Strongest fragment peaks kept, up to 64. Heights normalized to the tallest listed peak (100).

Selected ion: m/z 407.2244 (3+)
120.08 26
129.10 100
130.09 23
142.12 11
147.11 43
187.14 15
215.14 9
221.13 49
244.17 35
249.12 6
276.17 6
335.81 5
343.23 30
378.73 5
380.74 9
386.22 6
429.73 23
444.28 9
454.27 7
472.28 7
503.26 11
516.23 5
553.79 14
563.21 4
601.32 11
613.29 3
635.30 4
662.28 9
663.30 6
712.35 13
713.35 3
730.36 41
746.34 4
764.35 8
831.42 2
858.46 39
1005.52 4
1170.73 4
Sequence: ITFKEEEPVK (prob. 99%)
Modifications: none
Chemical formula: C56H90N12O18
Calculated monoisotopic mass: 1218.6496 Da
Mass error: +1.4 ppm
Explained intensity: 79%
Observed mass: 1218.651 Da
Peptide ends: one end was not made by the enzyme
Order not fixed by the main ion series: P8-V9
Fragment matches:
* 120.08 = imm F
* 129.10 = y1-H2O
* 130.09 = y1-NH3
* 147.11 = y1
* 187.14 = a2
* 215.14 = b2
* 221.13 = internal-TF-CO
* 249.12 = internal-TF
* 276.17 = internal-FK
* 343.23 = y3
* 429.73 = y7(2+)
* 454.27 = y4-H2O
* 472.28 = y4
* 503.26 = y8(2+)
* 516.23 = internal-KEEE
* 553.79 = y9(2+)
* 601.32 = y5
* 712.35 = y6-H2O
* 730.36 = y6
* 858.46 = y7
* 1005.52 = y8

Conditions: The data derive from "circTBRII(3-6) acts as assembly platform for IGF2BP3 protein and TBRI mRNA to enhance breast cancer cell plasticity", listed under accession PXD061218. Organism of origin: Homo sapiens. The sample: strain: MDA-MB-231; material: cell lysate; extract: RNA pull-down with biotinylated antisense probe, on-bead tryptic digest. The peptides come from proteins digested with trypsin. Data were collected with HCD fragmentation on Orbitrap Exploris 480.